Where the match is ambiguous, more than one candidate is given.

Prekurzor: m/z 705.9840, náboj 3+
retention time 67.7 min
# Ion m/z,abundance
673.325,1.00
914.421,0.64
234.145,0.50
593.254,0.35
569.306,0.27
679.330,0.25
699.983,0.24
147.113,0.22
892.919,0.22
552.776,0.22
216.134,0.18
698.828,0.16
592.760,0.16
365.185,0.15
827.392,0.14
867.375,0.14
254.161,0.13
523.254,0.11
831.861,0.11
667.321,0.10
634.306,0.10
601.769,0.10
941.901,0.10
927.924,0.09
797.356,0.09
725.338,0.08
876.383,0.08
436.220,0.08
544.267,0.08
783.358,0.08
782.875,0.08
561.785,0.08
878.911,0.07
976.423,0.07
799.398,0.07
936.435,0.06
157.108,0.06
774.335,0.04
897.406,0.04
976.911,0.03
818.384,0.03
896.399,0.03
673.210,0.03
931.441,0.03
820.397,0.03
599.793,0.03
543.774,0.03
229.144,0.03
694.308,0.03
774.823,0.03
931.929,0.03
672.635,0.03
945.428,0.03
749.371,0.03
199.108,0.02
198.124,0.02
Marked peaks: 147.11 (y1 +K), 234.15 (y2 +S), 365.19 (y3 +M), 436.22 (y4 +A), 523.25 (y5 +S), 601.77 (y10 2+), 254.16 (b2 +RP), 569.31 (b5 +TVD), 799.40 (b7 +TE), 914.42 (b8 +D), 599.79 (b10 2+ +QR), 797.36 (b13 2+ +S[Phospho]EV), 876.38 (b15 2+ +SA), 941.90 (b16 2+ +M), 216.13 (y2-H2O), 552.78 (y10-H3PO4 2+), 592.76 (y10-H2O 2+), 593.25 (y10-NH3 2+), 725.34 (y13-H3PO4 2+), 931.44 (y17-H3PO4 2+), 634.31 (b11-H3PO4 2+), 698.83 (b12-H3PO4 2+), 831.86 (b14-H2O 2+), 827.39 (b15-H3PO4 2+), 867.38 (b15-H2O 2+), 892.92 (b16-H3PO4 2+), 936.44 (b17-H3PO4 2+), 976.42 (b17-H2O 2+), 976.91 (b17-NH3 2+), 673.33 (p-H3PO4 3+), 699.98 (p-H2O 3+), 199.11 (int PT)
Candidate: RPTVDTEDQRS[Phospho]EVSAMSK, 99%
Chemical formula: C81H139N26O36PS
Precursor error: -0.1 ppm
Cleavages seen: 10 of 17
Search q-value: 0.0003
Source protein: ZM domain-containing protein (hpo-34, K8FDY0)
Location: 77-94
Organism: Caenorhabditis elegans
Residues the ladder does not order: R1-P2, T3-D5, T6-E7, Q9-R10, S11-V13

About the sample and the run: The sample comes from Caenorhabditis elegans. The sample: material: whole animals, neuronal proteins labelled by TurboID; genotype: pan-neuronal pkc-1(A160E) gain of function; pan-neuronal TurboID; time: young adult; extract: streptavidin-enriched proteins, phosphopeptides. The protease here was trypsin. The measurements used Q Exactive HF as the mass spectrometer and HCD for fragmentation.